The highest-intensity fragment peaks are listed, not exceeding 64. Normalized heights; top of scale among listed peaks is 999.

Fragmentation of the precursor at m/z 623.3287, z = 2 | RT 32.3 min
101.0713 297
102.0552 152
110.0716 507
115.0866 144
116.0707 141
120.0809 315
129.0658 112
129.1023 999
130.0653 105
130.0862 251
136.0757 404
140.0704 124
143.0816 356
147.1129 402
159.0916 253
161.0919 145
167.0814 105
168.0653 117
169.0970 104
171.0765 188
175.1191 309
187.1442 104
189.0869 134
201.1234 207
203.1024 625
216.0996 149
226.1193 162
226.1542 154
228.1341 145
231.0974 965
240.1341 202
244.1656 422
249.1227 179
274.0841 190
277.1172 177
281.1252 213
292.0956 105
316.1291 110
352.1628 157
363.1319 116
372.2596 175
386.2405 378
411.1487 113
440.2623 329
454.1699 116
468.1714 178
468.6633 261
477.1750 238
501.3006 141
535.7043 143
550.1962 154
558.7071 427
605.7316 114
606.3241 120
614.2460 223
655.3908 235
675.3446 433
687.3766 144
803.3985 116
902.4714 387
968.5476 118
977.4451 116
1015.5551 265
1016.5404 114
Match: TEISQWEKPK (confidence 0.99)
PTMs: none; Formula: C56H88N14O18; Monoisotopic mass: 1244.6401 Da; Intensity explained: 37%; Bond coverage: 7 of 9; Protein match: WW domain-containing adapter protein with coiled-coil homolog (wcy, Q9VX88); Residues: 261-270; Taxon: Drosophila melanogaster; Measured neutral mass: 1244.643 Da; Stretches of unproven order: T1-E2, S4-Q5
Fragment annotation: 129.1023 [y1-H2O] | 231.0974 [b2] | 203.1024 [a2] | 244.1656 [y2] | 147.1129 [y1] | 902.4714 [y7] | 101.0713 [imm Q] | 1015.5551 [y8] | 159.0916 [imm W] | 130.0862 [y1-NH3] | 372.2596 [y3] | 226.1542 [y2-H2O] | 102.0552 [imm E] | 687.3766 [y5] | 501.3006 [y4]

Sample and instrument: Organism: Drosophila melanogaster. The proteins underwent trypsin digestion. Instrument = Q Exactive; fragmentation = HCD.